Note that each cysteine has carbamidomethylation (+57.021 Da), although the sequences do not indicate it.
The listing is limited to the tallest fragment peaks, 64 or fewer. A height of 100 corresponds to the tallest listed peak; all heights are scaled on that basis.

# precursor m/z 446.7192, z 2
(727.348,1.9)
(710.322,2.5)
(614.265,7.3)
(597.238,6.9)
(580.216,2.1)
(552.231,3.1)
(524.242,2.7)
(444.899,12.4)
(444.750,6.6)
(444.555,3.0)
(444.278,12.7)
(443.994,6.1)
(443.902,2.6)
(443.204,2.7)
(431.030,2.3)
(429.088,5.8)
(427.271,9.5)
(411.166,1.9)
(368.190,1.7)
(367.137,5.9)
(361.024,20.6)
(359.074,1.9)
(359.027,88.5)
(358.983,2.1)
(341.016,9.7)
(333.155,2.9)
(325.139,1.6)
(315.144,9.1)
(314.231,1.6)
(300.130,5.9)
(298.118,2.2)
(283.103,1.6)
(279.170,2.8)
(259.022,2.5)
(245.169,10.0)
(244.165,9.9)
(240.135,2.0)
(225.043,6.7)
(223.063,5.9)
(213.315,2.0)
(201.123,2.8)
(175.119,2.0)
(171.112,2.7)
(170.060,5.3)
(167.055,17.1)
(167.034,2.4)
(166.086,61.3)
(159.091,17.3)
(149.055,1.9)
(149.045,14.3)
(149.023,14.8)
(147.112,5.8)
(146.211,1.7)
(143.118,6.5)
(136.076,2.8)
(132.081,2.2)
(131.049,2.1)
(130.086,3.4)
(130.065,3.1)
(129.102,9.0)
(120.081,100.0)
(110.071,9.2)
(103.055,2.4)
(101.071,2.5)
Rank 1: WQQGNIF
Certainty: moderate, 80%
Alternatives: something else, very low, 20%
Peaks accounted for:
101.071 imm(Q)
120.081 imm(F)
159.091 imm(W)
166.086 y1
279.170 y2
298.118 b2-NH3
300.130 internal-QGN
315.144 b2
443.204 b3
597.238 b5-NH3
614.265 b5
710.322 b6-NH3
727.348 b6

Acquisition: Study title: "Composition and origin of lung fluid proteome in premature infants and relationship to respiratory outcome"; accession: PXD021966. Sample species: Homo sapiens. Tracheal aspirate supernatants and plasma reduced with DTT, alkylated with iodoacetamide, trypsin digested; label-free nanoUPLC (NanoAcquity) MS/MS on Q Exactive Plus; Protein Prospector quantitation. Recorded for this sample: material: blood plasma; clinical group: intubated premature infant with lung injury. Protein digestion was performed with trypsin. Which fragmentation method? HCD.